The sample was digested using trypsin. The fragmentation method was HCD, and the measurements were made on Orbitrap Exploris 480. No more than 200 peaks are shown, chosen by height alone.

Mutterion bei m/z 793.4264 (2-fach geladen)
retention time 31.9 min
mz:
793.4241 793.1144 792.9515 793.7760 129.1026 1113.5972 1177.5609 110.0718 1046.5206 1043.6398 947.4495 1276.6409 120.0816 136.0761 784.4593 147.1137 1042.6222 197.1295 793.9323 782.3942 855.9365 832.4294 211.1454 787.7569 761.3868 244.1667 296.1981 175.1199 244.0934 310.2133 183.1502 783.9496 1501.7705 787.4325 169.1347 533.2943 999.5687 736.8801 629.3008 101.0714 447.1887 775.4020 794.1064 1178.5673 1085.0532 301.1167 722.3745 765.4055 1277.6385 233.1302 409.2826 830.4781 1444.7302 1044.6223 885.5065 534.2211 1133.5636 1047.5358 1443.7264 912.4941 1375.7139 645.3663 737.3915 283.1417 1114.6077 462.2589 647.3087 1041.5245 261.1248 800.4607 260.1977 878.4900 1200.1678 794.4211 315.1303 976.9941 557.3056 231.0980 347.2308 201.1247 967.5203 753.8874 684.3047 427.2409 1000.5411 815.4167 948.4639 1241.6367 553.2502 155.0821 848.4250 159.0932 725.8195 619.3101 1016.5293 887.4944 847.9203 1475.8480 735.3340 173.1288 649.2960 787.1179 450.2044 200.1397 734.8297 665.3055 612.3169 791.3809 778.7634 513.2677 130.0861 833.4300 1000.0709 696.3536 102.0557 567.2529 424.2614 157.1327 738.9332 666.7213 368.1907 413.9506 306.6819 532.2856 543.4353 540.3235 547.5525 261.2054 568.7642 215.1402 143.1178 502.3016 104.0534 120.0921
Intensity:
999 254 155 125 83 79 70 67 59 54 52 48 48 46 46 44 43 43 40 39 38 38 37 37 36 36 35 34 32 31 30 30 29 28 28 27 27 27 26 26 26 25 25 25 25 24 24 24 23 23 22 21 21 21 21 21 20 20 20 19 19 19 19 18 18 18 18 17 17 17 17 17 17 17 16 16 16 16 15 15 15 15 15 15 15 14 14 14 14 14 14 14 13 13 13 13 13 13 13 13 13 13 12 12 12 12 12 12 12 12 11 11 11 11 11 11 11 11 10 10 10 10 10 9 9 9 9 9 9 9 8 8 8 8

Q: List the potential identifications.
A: IPVVMVDAPLTGMDK - very high, 99%

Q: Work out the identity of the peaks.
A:
- p++, 793.4241
- y1-H2O, 129.1026
- y11, 1177.5609
- y10, 1046.5206
- y9, 947.4495
- y12, 1276.6409
- y1, 147.1137
- p++ M+1, 793.9323
- y8, 832.4294
- b2, 211.1454
- y7, 761.3868
- internal PVV, 296.1981
- b3, 310.2133
- a2, 183.1502
- y14++, 736.8801
- y11 M+1, 1178.5673
- y12 M+1, 1277.6385
- b4, 409.2826
- y5-NH3, 534.2211
- y13, 1375.7139
- y6-NH3, 647.3087
- internal PVVM, 427.2409
- y4, 450.2044
- y1-NH3, 130.0861
- y8 M+1, 833.4300
- b5, 540.3235
- imm M, 104.0534

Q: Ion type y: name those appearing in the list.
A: y1, y4, y7, y8, y9, y10, y11, y12, y13 and y14.

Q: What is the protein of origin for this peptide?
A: ABC transporter periplasmic binding domain protein (DEACI_0588, A0A8S0WE90), residues 151 to 165.

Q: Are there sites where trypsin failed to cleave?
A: No missed sites.